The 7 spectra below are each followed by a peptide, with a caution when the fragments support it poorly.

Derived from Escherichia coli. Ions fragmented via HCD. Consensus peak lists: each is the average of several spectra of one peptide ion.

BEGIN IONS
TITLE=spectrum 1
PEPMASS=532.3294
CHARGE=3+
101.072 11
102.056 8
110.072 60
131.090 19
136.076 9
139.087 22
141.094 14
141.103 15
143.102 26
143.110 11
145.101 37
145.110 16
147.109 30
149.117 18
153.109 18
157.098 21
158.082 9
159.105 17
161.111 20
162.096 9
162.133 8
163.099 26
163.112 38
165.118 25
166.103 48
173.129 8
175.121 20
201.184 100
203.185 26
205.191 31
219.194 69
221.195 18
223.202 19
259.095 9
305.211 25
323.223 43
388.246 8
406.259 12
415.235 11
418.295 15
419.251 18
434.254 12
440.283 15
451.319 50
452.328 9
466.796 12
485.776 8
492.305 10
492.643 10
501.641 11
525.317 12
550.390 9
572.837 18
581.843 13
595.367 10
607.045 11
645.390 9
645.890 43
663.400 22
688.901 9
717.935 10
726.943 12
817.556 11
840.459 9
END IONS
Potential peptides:
1. (+304.21)-TLGSLRPDK(+304.21): good, 90%
Mods: an iTRAQ 8-plex tag on the N-terminus and an iTRAQ 8-plex tag on K9
Calculated monoisotopic mass: 1593.9664 Da
Taxon: Escherichia coli
Peak annotations:
305.21 whole tag
406.26 b1
451.32 y1
452.33 y1 iso1
466.80 b6^2
572.84 b8^2
595.37 y8^2
645.39 b4-18
663.40 b4

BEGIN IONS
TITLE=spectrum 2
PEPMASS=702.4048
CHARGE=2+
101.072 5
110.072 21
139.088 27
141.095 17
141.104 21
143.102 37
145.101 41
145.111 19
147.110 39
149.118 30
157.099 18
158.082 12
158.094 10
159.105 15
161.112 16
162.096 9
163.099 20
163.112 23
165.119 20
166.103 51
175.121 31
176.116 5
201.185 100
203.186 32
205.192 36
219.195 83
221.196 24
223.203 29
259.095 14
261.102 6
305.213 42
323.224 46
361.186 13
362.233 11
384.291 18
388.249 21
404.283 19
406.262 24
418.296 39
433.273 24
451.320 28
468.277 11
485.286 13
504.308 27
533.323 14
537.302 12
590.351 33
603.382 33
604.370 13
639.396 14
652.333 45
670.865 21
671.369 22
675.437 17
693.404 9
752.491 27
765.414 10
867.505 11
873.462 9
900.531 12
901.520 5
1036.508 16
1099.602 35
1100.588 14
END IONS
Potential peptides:
1. (+304.21)-TMN(+0.98)ITSK(+304.21): good, 90%
Mods: an iTRAQ 8-plex tag on the N-terminus, deamidation on N3 and an iTRAQ 8-plex tag on K7
Calculated monoisotopic mass: 1402.7951 Da
Taxon: Escherichia coli
Peak annotations:
305.21 whole tag
406.26 b1
451.32 y1
537.30 b2
639.40 y3
652.33 b3
693.40 precursor-18^2
752.49 y4
765.41 b4
867.51 y5

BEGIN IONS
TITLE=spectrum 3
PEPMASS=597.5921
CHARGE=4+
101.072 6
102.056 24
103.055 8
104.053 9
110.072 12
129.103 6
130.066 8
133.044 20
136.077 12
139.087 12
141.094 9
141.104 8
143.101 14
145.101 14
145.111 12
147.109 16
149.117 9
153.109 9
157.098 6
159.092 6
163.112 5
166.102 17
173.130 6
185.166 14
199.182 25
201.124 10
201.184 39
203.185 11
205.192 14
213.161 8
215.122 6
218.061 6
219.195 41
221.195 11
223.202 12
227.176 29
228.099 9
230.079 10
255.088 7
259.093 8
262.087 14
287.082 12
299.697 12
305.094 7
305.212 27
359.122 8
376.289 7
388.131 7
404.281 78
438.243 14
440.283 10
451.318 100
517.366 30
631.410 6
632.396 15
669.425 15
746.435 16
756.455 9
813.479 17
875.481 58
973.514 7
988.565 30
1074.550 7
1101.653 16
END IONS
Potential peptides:
1. (+304.21)-VLN(+0.98)NEIILVTC(+57.02)GSAFK(+304.21): fair, 65%
2. (+304.21)-VLNN(+0.98)EIILVTC(+57.02)GSAFK(+304.21): speculative, 35%
The site of the modification is ambiguous.
Taxon: Escherichia coli
Peak annotations for the leading candidate:
102.06 imm E
133.04 imm C(cam)
173.13 internal-VT-28
185.17 internal-LV-28
199.18 internal-II-28
201.12 internal-VT
213.16 internal-LV
218.06 internal-C(+57.02)G
227.18 internal-II
230.08 internal-N(+0.98)N
262.09 internal-TC(+57.02)
287.08 internal-C(+57.02)GS-18
299.70 y2^2
305.09 internal-C(+57.02)GS
305.21 whole tag
359.12 internal-N(+0.98)NE
376.29 a1
404.28 b1
451.32 y1
517.37 b2
632.40 b3
669.43 y3
746.44 b4
756.46 y4
813.48 y5
875.48 b5
973.51 y6
988.57 b6
1074.55 y7
1101.65 b7

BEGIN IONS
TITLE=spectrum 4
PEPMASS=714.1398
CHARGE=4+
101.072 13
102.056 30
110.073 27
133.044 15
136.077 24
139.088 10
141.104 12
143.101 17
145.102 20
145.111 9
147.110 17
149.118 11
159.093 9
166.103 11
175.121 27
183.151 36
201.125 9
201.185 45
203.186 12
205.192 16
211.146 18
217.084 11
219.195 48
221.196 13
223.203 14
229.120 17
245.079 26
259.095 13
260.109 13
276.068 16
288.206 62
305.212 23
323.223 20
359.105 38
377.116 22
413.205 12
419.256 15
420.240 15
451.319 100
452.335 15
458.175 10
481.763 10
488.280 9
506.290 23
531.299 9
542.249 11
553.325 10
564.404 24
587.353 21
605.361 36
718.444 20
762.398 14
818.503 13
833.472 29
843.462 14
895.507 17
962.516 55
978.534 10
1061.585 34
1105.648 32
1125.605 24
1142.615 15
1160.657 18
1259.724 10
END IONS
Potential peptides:
1. (+304.21)-NSVIDEVVVC(+57.02)DTIPLSDEIK(+304.21): firm, 99%
Mods: an iTRAQ 8-plex tag on the N-terminus, carbamidomethylation on C10 and an iTRAQ 8-plex tag on K20
Calculated monoisotopic mass: 2852.5302 Da
Taxon: Escherichia coli
Peak annotations:
102.06 imm E
133.04 imm C(cam)
305.21 whole tag
359.11 internal-C(+57.02)DT-18
377.12 internal-C(+57.02)DT
413.21 internal-PLSD
419.26 b1
451.32 y1
488.28 b2-18
506.29 b2
542.25 internal-PLSDE
553.33 y7^2
564.40 y2
587.35 b3-18
605.36 b3
718.44 b4
833.47 b5
895.51 y5
962.52 b6
1061.59 b7
1105.65 y7
1160.66 b8
1259.72 b9

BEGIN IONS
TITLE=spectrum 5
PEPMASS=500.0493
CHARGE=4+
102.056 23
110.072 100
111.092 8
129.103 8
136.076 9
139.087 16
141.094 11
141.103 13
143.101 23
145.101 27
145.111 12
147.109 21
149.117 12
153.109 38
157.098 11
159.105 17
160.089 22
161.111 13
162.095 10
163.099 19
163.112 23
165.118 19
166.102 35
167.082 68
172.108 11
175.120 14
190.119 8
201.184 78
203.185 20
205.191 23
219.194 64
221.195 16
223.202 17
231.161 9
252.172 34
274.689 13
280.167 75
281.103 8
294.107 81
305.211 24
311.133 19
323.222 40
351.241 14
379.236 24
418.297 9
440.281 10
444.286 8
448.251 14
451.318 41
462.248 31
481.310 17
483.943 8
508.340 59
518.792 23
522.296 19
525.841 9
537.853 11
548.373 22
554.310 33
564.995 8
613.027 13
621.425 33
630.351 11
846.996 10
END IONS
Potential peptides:
1. (+304.21)-REGFELAVSRPK(+304.21): good, 90%
Mods: an iTRAQ 8-plex tag on the N-terminus and an iTRAQ 8-plex tag on K12
Calculated monoisotopic mass: 1996.1679 Da
Taxon: Escherichia coli
Peak annotations:
102.06 imm E
231.16 b1^2
274.69 y2^2
305.21 whole tag
451.32 y1
462.25 b5^2
481.31 y6^2
483.94 b10^3
518.79 b6^2
537.85 y7^2
548.37 y2
554.31 b7^2
630.35 b3-17

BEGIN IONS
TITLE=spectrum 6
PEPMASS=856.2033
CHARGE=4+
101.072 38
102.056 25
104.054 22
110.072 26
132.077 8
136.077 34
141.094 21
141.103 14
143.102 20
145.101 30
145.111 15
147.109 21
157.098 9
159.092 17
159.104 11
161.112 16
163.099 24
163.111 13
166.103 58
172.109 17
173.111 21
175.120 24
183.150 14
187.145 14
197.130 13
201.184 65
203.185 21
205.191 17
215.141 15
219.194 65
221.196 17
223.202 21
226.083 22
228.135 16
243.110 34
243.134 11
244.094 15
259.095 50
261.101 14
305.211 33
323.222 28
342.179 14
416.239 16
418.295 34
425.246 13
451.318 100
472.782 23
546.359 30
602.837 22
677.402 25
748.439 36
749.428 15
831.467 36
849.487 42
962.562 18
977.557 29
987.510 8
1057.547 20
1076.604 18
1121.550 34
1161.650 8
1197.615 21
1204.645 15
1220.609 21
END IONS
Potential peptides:
1. (+304.21)-LGAMATINQVIDQETAQLVAEEM(+15.99)GHK(+304.21): good, 90%
Mods: an iTRAQ 8-plex tag on the N-terminus, oxidation on M23 and an iTRAQ 8-plex tag on K26
Calculated monoisotopic mass: 3420.7842 Da
Taxon: Escherichia coli
Peak annotations:
101.07 imm Q
102.06 imm E
104.05 imm M
110.07 imm H
305.21 whole tag
342.18 internal-NQV
418.30 b1
451.32 y1
546.36 b3
677.40 b4
748.44 b5
831.47 b6-18
849.49 b6
962.56 b7
1057.55 y7-64
1076.60 b8
1121.55 y7
1204.65 b9
1220.61 y8

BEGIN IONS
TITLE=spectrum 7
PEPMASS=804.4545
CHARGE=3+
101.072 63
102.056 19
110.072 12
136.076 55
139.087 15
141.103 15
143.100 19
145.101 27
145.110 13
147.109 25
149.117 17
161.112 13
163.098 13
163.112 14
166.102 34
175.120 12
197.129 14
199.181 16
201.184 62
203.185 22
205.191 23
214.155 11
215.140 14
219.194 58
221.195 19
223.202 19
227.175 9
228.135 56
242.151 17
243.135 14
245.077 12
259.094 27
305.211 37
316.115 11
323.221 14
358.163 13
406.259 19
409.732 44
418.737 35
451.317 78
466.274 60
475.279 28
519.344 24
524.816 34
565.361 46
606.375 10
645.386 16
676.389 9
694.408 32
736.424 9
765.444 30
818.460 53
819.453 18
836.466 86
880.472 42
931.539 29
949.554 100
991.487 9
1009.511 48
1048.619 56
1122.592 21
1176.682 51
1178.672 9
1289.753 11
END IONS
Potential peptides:
1. (+304.21)-TLSETIVQLIEDAENK(+304.21): firm, 99%
Mods: an iTRAQ 8-plex tag on the N-terminus and an iTRAQ 8-plex tag on K16
Calculated monoisotopic mass: 2410.3416 Da
Taxon: Escherichia coli
Peak annotations:
101.07 imm Q
102.06 imm E
197.13 internal-TI-18
199.18 internal-LI-28
214.16 internal-QL-28
215.14 internal-TI
227.18 internal-LI
228.14 internal-VQ
242.15 internal-QL
243.14 internal-IE
245.08 internal-ED
305.21 whole tag
316.12 internal-EDA
358.16 internal-IED
406.26 b1
451.32 y1
519.34 b2
565.36 y2
606.38 b3
676.39 y3-18
694.41 y3
765.44 y4
818.46 b5-18
819.45 b5-18 iso1
836.47 b5
880.47 y5
931.54 b6-18
949.55 b6
991.49 y6-18
1009.51 y6
1048.62 b7
1122.59 y7
1176.68 b8
1289.75 b9